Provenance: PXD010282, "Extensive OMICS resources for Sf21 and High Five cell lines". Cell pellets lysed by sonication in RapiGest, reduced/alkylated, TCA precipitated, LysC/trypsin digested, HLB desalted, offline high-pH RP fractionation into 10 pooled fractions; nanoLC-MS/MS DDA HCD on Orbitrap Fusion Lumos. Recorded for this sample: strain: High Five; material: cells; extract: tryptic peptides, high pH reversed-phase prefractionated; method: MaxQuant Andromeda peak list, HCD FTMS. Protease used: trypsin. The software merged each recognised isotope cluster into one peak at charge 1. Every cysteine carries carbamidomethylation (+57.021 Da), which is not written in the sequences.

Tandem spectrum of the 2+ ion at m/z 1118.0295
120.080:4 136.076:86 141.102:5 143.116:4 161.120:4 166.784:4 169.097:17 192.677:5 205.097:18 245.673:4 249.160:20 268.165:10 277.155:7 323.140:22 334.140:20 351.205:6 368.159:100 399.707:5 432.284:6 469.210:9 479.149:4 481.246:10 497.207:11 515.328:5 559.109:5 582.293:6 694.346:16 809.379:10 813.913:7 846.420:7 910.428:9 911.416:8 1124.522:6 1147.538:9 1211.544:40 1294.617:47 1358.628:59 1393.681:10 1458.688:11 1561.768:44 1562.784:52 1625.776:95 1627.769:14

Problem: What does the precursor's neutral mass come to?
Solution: Multiplying (m/z − 1.00728) by 2 gives a neutral mass of 2234.044 Da.

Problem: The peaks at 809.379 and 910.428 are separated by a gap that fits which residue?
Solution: For a gap of 101.049, the match is threonine (T), with residue mass 101.048.

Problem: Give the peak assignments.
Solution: 432.284 (y4), 694.346 (y6), 809.379 (y7), 910.428 (y8), 1124.522 (y10), 1211.544 (y11), 1358.628 (y12), 1625.776 (y15), 205.097 (b2), 368.159 (b3), 481.246 (b4), 846.420 (y8-CH4SO), 1294.617 (y12-CH4SO), 1393.681 (y13-CH4SO), 141.102 (internal PA-CO), 169.097 (internal PA), 249.160 (internal YI-CO), 268.165 (internal PAV), 277.155 (internal YI), 479.149 (internal TDDM(+15.99)), 120.080 (immonium F), 136.076 (immonium Y)

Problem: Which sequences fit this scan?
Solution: GFYIEPAVFSDVTDDM(+15.99)TIAK
Probability: 99%
Runners-up: n/a

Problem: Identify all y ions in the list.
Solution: y4, y6, y7, y8, y10, y11, y12 and y15.

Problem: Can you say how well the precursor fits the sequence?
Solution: m/z calculated: 1118.0299. Resulting error: -0.4 ppm.